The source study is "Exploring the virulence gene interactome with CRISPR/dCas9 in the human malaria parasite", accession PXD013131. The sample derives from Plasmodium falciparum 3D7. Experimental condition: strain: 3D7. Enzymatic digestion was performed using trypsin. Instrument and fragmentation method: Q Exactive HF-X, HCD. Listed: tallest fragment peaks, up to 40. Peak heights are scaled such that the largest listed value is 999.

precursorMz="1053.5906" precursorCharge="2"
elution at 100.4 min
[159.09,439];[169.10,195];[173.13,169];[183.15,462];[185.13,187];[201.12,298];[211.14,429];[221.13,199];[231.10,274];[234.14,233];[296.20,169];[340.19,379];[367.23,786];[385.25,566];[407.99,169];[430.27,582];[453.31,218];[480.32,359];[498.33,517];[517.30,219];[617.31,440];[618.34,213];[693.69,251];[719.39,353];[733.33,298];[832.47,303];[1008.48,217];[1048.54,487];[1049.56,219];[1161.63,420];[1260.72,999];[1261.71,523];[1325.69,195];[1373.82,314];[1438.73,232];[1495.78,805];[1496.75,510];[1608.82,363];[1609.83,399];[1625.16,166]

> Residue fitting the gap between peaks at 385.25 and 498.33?
Spacing 113.08 -> leucine or isoleucine (L/I), residue mass 113.08.

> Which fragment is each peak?
| m/z | ion |
|---|---|
| 173.13 | int IS-CO |
| 185.13 | b2+ |
| 201.12 | int IS |
| 234.14 | y2+ |
| 367.23 | b4-H2O+ |
| 385.25 | b4+ |
| 430.27 | y4+ |
| 480.32 | b5-H2O+ |
| 498.33 | b5+ |
| 517.30 | y5+ |
| 618.34 | y6+ |
| 719.39 | y7+ |
| 832.47 | y8+ |
| 1048.54 | y10+ |
| 1161.63 | y11+ |
| 1438.73 | y13+ |
| 1495.78 | y14+ |
| 1608.82 | y15+ |
| 1609.83 | y15+ isotope |

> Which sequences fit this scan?
1. LAISLLGNYLTDLTTSPVSK (prob. 0.99)

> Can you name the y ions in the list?
y2, y4, y5, y6, y7, y8, y10, y11, y13, y14 and y15.